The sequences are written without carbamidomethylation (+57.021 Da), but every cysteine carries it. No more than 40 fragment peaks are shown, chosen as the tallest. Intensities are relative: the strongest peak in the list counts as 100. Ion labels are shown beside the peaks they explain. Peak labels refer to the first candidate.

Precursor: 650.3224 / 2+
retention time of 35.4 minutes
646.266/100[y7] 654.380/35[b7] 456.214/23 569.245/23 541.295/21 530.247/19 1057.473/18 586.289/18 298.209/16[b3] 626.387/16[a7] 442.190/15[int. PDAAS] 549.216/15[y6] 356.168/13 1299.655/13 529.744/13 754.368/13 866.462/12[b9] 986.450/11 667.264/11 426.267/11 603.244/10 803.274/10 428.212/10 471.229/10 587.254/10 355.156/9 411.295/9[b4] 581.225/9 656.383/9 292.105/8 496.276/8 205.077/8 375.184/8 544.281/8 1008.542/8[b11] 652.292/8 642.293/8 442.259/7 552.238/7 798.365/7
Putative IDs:
- ALILDGAPDAASGE (90%)
PTMs: none
Calculated monoisotopic mass: 1298.6354 Da
Precursor mass error: -4.0 ppm
Intensity explained: 39%
Backbone bonds with an ion: 6 of 13
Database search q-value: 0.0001
Protein match: Feruloyl-CoA synthetase (CCNA_00395, A0A0H3C4G9)
Taxon: Caulobacter vibrioides
Precursor neutral mass: 1298.630 Da
Order not shown by the fragments: A1-I3, D5-A7, S12-E14

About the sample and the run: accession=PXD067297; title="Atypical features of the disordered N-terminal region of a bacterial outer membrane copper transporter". In terms of species, the sample is from Caulobacter vibrioides NA1000. Recorded for this sample: strain: NA1000; medium: PYE. Proteins were subjected to digestion with trypsin. Which instrument? timsTOF Pro.